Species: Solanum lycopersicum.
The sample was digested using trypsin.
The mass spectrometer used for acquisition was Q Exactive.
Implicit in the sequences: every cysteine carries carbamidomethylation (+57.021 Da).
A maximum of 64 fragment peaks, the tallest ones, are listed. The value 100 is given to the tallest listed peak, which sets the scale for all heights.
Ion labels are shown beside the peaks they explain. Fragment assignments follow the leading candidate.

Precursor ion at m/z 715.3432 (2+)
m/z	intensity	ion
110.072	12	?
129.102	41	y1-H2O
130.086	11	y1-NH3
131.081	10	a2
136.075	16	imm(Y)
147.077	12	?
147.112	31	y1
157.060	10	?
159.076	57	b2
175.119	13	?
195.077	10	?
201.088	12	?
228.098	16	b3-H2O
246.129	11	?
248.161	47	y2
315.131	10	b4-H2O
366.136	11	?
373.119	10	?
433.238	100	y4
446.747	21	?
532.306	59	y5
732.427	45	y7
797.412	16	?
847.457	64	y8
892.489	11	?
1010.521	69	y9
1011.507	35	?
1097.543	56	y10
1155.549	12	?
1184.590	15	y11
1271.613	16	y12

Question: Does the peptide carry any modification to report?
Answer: No.

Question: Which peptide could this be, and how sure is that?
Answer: TGSSSYDSIVGQTK
Reliability: confident

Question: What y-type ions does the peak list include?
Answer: y1, y2, y4, y5, y7, y8, y9, y10, y11 and y12.

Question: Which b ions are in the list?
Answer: b2.

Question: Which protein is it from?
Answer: VHS domain-containing protein (LOC101253775, A0A3Q7G344), residues 474 to 487.